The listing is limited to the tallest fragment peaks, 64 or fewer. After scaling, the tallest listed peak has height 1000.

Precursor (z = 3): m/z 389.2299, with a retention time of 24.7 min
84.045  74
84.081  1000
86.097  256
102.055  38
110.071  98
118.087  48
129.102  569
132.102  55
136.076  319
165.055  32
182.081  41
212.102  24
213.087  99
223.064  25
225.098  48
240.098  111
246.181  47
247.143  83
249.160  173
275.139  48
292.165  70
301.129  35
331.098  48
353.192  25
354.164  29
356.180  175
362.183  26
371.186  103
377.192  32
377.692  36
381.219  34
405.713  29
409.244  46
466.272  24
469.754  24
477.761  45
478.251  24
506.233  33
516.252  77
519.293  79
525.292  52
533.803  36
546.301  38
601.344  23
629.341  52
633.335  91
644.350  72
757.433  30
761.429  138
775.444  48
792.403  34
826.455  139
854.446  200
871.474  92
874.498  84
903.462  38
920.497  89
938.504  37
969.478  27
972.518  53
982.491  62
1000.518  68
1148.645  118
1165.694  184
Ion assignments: immonium K-NH3 = 84.081, immonium L/I = 86.097, immonium H = 110.071, y1 = 118.087, immonium Y = 136.076, y2 = 246.181, b2-NH3 = 275.139, b2 = 292.165, internal-KSH = 353.192, y6^2 = 381.219, y3 = 409.244, internal-KSHY = 516.252, y8^2 = 519.293, y4 = 546.301, y5 = 633.335, b6 = 757.433, y6 = 761.429, b7-NH3 = 903.462, b7 = 920.497
Leading candidate: KYIKSHYKV, probability 0.99
Chemical formula: C56H88N14O13 | Calculated monoisotopic mass: 1164.6655 Da | Bond coverage: 8 of 8 | From protein: Histone H1.0 (H1-0, P07305) | Position in protein: 52-60 | Protein's organism: Homo sapiens | Order taken from the database: none

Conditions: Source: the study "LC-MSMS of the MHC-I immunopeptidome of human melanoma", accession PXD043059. Sample source (organism): Homo sapiens. Conditions of this sample: extract: MHC class I immunoprecipitated peptides. These peptides were analyzed without prior protease digestion. Instrument: orbitrap.